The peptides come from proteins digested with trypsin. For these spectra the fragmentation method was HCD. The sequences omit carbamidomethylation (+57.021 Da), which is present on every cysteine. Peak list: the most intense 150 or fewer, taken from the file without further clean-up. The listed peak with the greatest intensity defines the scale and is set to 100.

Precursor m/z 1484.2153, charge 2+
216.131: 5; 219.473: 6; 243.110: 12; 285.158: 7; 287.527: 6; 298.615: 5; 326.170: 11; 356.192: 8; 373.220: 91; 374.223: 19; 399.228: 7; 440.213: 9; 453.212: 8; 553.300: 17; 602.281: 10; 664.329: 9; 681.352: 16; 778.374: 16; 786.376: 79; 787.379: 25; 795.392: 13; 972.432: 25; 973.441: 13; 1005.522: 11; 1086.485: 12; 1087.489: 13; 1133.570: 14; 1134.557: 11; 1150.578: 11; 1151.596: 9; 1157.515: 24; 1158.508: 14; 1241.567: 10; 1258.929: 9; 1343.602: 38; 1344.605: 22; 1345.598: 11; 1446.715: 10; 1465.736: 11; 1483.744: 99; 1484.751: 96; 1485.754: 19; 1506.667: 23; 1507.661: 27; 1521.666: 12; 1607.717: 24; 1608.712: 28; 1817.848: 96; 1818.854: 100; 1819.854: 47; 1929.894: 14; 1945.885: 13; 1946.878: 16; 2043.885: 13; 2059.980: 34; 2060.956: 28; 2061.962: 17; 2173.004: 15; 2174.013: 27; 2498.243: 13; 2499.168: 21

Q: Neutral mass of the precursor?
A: Evaluating 2 × (m/z − 1.00728) gives 2966.416 Da.

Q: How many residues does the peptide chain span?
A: It contains 27 residues.

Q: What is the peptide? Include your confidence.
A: GQGINPDLLNQPITYWANGEPSNDPTR [almost certain, 99%]

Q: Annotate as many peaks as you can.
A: 1818.854 [y16 isotope] | 1817.848 [y16] | 373.220 [y3] | 786.376 [y7] | 1819.854 [y16 2nd isotope] | 1343.602 [y12] | 2059.980 [y18] | 1608.712 [y14 isotope] | 1507.661 [y13 isotope] | 2174.013 [y19 isotope] | 972.432 [y9] | 787.379 [y7 isotope] | 1157.515 [y11] | 1607.717 [y14] | 1506.667 [y13] | 1344.605 [y12 isotope] | 374.223 [y3 isotope] | 553.300 [internal-PDLLN] | 681.352 [internal-PDLLNQ] | 1946.878 [y17 isotope] | 778.374 [b8-NH3] | 2173.004 [y19] | 1133.570 [b11-NH3] | 973.441 [y9 isotope] | 1945.885 [y17] | 795.392 [b8] | 1087.489 [y10 isotope] | 2498.243 [y22] | 243.110 [b3] | 1086.485 [y10] | 1150.578 [b11] | 326.170 [internal-PDL] | 1134.557 [y20-H2O++] | 1345.598 [y12 2nd isotope] | 602.281 [y5] | 1446.715 [y26-H2O++] | 440.213 [internal-INPD] | 453.212 [b5-NH3] | 356.192 [b4] | 285.158 [internal-GIN]